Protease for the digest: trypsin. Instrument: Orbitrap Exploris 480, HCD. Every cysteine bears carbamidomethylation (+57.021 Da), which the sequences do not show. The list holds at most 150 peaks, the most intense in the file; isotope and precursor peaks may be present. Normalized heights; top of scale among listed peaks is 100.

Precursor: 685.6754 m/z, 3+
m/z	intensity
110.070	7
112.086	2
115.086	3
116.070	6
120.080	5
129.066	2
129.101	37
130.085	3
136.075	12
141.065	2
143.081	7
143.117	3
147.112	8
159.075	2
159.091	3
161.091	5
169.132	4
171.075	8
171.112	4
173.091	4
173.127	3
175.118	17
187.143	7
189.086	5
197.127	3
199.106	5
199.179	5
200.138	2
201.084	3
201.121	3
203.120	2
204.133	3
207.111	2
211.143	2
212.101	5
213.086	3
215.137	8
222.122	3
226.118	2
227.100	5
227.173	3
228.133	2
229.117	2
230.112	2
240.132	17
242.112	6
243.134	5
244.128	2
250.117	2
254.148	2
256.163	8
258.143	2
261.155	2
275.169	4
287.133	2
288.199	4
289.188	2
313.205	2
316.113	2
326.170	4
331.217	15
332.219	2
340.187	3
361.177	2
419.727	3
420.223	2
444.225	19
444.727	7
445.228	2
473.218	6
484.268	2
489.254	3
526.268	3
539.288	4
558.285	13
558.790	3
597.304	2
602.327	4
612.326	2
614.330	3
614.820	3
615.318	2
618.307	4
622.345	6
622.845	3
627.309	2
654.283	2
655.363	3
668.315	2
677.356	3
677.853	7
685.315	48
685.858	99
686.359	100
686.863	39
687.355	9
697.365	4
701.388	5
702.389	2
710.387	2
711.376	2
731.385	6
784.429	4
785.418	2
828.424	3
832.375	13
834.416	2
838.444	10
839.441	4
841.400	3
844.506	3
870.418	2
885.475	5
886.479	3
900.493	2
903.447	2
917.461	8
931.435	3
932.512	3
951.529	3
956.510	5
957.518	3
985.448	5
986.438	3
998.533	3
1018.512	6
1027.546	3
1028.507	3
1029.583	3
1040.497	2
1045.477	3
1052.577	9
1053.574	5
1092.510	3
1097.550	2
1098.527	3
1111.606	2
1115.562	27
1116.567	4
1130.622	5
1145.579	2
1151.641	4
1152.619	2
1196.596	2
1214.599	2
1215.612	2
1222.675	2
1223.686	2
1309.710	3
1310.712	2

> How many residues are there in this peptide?
19 residues in total.

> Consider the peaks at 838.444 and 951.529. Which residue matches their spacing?
The peaks are 113.085 apart, matching leucine or isoleucine (L/I) with residue mass 113.084.

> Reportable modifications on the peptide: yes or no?
No.

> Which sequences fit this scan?
STAEDNQSAVTIHVLQGER
Estimated confidence: 0.99

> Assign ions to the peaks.
175.12 y1; 361.18 y3; 602.33 y5; 701.39 y6; 838.44 y7; 419.73 y7 2+; 951.53 y8; 1052.58 y9; 1151.64 y10; 1222.68 y11; 1309.71 y12; 655.36 y12 2+; 189.09 b2; 287.13 y2-NH3; 710.39 y13-H2O 2+; 171.08 b2-H2O; 242.11 b3-H2O; 161.09 a2; 110.07 imm(H); 112.09 imm(R-NH3); 702.39 y6 isotope; 839.44 y7 isotope; 1053.57 y9 isotope; 1223.69 y11 isotope; 1310.71 y12 isotope